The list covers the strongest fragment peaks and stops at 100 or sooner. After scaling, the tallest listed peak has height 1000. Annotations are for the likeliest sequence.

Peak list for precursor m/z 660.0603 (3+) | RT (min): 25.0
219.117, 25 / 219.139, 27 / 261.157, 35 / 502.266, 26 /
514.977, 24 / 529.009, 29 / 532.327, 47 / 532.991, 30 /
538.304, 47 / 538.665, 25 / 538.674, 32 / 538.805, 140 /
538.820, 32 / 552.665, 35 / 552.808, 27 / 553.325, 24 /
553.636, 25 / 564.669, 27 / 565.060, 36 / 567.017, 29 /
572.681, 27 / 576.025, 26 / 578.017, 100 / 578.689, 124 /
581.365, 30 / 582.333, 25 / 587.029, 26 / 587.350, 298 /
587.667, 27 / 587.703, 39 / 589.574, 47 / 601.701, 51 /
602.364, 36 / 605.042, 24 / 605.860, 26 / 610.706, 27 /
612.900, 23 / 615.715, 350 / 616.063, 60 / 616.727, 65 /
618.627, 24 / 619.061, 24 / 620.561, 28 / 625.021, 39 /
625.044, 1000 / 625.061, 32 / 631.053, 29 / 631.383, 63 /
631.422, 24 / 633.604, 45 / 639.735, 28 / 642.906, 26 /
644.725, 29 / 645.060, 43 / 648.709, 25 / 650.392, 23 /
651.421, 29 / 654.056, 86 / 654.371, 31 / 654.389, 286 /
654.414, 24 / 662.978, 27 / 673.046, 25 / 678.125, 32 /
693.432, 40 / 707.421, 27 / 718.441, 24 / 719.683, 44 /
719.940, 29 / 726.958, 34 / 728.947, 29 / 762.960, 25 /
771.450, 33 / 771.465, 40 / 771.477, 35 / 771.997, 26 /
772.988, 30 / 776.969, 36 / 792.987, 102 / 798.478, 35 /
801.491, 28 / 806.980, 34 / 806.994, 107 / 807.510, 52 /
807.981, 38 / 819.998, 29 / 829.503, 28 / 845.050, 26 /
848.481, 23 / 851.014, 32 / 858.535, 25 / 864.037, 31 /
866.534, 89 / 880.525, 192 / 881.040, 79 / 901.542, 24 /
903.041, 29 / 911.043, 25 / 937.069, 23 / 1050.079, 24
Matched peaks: 631.053 [y17+++], 538.304 [b10++], 707.421 [b13++ +PKI], 771.465 [b14++ +K], 806.980 [b15++ +A], 880.525 [b16++ +F], 937.069 [b17++ +L], 819.998 [y15-H2O++], 901.542 [y16-H2O++], 762.960 [b14-NH3++], 798.478 [b15-NH3++], 654.056 [precursor-H2O+++], 654.389 [precursor-NH3+++], 631.383 [y17+++ M+1]
What it could be:
#1 SAYVARLSARPKIKAFLS, probability 90%
Modified residues: none
Calculated mass: 1977.1524 Da
Mass error: +3.4 ppm
Intensity explained: 16%
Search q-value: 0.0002
Observed mass: 1977.159 Da
Order not fixed by the main ion series: A2-R10, P11-I13

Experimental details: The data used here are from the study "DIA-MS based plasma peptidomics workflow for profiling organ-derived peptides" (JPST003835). Species of origin: Mus musculus. The sample: material: liver; extract: endogenous peptide extract. The peptides were measured without protease digestion. The instrument used was timsTOF HT.